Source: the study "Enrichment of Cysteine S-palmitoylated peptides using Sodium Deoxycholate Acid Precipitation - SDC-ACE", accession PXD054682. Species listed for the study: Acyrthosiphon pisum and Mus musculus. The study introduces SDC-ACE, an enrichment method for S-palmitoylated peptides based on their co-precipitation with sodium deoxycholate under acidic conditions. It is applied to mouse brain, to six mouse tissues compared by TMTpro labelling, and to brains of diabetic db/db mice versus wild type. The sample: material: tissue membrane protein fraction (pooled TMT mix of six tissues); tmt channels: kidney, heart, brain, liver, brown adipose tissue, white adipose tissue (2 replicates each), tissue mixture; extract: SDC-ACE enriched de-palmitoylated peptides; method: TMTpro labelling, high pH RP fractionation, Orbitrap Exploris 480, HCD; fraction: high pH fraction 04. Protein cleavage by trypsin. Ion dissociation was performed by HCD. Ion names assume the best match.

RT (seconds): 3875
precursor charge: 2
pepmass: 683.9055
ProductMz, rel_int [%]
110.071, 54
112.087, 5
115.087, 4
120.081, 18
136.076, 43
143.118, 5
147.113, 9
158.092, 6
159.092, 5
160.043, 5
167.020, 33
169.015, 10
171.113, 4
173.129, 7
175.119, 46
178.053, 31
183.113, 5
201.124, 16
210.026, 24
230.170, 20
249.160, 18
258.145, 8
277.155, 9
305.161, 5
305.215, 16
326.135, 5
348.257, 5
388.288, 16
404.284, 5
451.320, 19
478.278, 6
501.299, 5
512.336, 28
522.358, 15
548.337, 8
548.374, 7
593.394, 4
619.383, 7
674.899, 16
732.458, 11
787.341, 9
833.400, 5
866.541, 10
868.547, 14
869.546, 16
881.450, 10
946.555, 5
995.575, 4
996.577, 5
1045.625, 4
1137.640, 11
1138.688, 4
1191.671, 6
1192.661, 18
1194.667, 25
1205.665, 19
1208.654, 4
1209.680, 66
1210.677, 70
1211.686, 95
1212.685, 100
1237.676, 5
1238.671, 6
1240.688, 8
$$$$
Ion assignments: 175.119 -> y1, 478.278 -> y4, 512.336 -> y6++, 1138.688 -> y7, 619.383 -> y8++, 946.555 -> b6, 1045.625 -> b7, 158.092 -> y1-NH3, 305.161 -> y2-NH3, 326.135 -> b3-H2O, 201.124 -> a2, 674.899 -> parent-H2O++, 112.087 -> immonium R-NH3, 120.081 -> immonium F, 305.215 -> intact tag
Putative peptide: EVDIK(tmtpro)GVFR
Posterior probability: 0.95
PTMs: a TMTpro tag on K5
Formula: C56[13C]7H104N14[15N]2O17
Mass error: +1.7 ppm
Explained intensity: 17%
Cleavages seen: 7 of 8
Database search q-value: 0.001
Source protein: Sorbitol dehydrogenase (Sord, Q64442)
Residues: 291-299
Protein's organism: Mus musculus
Stretches of unproven order: I4-K5